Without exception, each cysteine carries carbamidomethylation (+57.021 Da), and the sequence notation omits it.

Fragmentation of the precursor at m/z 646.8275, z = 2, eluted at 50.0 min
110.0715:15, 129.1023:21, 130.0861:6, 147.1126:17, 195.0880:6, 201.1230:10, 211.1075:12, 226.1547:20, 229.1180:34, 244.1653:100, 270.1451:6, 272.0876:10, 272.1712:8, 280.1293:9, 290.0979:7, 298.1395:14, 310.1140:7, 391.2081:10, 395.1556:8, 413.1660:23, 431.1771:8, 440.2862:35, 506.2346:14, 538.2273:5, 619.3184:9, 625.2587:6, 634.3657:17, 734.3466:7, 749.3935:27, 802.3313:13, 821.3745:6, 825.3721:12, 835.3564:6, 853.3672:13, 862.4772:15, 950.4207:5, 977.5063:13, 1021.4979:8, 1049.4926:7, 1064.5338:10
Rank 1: [+27.9949]-ISSDLDGHPVPK (fairly high)
Molecular formula: C56H89N15O20
Theoretical neutral mass: 1291.6408 Da
Intensity explained: 84%
Protein match: Transketolase (TKT, P29401)
Precursor neutral mass: 1291.640 Da
Interpreted peaks:
110.0715:15 = imm(H), 129.1023:21 = y1-H2O, 130.0861:6 = y1-NH3, 147.1126:17 = y1, 195.0880:6 = internal-GH, 201.1230:10 = a2, 211.1075:12 = b2-H2O, 226.1547:20 = y2-H2O, 229.1180:34 = b2, 244.1653:100 = y2, 270.1451:6 = ?, 272.0876:10 = internal-SSD-H2O, 272.1712:8 = ?, 280.1293:9 = ?, 290.0979:7 = internal-SSD, 298.1395:14 = b3-H2O, 310.1140:7 = internal-DGH, 391.2081:10 = internal-GHPV, 395.1556:8 = ?, 413.1660:23 = b4-H2O, 431.1771:8 = b4, 440.2862:35 = y4, 506.2346:14 = ?, 538.2273:5 = ?, 619.3184:9 = ?, 625.2587:6 = ?, 634.3657:17 = y6, 734.3466:7 = ?, 749.3935:27 = y7, 802.3313:13 = ?, 821.3745:6 = ?, 825.3721:12 = a8, 835.3564:6 = b8-H2O, 853.3672:13 = b8, 862.4772:15 = y8, 950.4207:5 = b9, 977.5063:13 = y9, 1021.4979:8 = a10, 1049.4926:7 = b10, 1064.5338:10 = y10

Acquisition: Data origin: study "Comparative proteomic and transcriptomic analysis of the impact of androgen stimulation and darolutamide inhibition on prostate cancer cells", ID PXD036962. The sample comes from Homo sapiens. Sample conditions: strain: VCaP; material: prostate cancer cell line. Digestion protease: trypsin. MS instrument: Q Exactive Plus | fragmentation: HCD.